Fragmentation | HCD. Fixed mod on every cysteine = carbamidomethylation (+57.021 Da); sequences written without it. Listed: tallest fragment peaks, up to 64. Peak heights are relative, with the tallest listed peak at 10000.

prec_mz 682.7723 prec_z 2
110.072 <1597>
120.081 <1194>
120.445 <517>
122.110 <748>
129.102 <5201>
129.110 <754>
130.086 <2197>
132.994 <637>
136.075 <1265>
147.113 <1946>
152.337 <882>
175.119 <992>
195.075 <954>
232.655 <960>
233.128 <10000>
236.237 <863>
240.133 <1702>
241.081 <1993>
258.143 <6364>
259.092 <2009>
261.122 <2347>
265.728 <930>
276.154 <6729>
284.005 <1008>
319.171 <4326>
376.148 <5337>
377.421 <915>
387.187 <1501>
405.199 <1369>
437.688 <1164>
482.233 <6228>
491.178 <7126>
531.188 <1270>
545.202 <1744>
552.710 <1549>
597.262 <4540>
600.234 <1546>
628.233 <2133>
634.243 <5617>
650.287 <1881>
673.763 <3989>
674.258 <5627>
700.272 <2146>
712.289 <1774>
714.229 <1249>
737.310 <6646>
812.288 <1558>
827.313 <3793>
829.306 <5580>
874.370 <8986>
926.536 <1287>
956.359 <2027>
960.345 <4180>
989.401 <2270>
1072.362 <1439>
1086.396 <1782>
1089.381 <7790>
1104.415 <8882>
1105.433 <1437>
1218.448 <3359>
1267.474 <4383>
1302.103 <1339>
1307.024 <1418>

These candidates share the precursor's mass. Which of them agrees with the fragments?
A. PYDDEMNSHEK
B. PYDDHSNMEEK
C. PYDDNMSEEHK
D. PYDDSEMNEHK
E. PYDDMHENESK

The answer is PYDDHSNMEEK, option B.

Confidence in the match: very strong
Peaks accounted for:
233.13,a2
874.37,y7
1104.42,y9
1089.38,b9
491.18,b4
276.15,y2
737.31,y6
258.14,y2-H2O
674.26,p-NH3^2
634.24,y10^2
829.31,b7
376.15,b3
129.10,y1-H2O
1267.47,y10
960.35,b8
673.76,p-H2O^2
1218.45,b10
261.12,b2
989.40,y8
130.09,y1-NH3
628.23,b5
259.09,int(EE)
241.08,int(EE-H2O)
147.11,y1
650.29,y5
1086.40,y9-H2O
545.20,b9^2
110.07,H immonium
812.29,b7-NH3
552.71,y9^2
600.23,a5
387.19,y3-H2O
1072.36,b9-NH3
405.20,y3
136.08,Y immonium
437.69,y7^2